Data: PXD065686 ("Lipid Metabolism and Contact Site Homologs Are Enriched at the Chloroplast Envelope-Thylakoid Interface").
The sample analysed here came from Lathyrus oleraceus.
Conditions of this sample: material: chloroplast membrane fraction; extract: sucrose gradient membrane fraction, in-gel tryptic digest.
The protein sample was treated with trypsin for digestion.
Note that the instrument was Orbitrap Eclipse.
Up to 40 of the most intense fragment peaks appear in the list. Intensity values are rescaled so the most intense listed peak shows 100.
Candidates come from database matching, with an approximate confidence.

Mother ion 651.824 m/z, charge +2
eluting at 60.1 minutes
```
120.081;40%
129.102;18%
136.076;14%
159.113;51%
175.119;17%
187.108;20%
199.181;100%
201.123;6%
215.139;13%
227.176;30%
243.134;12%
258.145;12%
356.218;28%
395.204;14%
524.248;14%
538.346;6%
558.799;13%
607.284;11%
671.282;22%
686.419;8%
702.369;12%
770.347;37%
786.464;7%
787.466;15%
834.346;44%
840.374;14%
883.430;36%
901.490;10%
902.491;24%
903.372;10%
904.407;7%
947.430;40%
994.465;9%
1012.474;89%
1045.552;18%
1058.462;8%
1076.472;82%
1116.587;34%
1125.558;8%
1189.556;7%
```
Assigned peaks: 175.12 [y1 +R], 395.20 [y3 +GY], 524.25 [y4 +E], 671.28 [y5 +M(+15.99)], 834.35 [y6 +Y], 947.43 [y7 +L], 1076.47 [y8 +E], 1189.56 [y9 +I], 227.18 [b2 +II], 356.22 [b3 +E], 607.28 [y5-CH4SO], 770.35 [y6-CH4SO], 883.43 [y7-CH4SO], 1012.47 [y8-CH4SO], 1058.46 [y8-H2O], 1125.56 [y9-CH4SO], 199.18 [a2], 215.14 [IE-CO internal], 243.13 [IE internal], 136.08 [imm Y]
Possible sequences:
1) IIELYM(+15.99)EGYR (firm)
Modifications: oxidation on M6
Molecular formula: C59H91N13O18S
Theoretical neutral mass: 1301.6326 Da
Explained intensity: 65%
Taxon: Pisum sativum
Residues whose order the peaks leave open: G8-Y9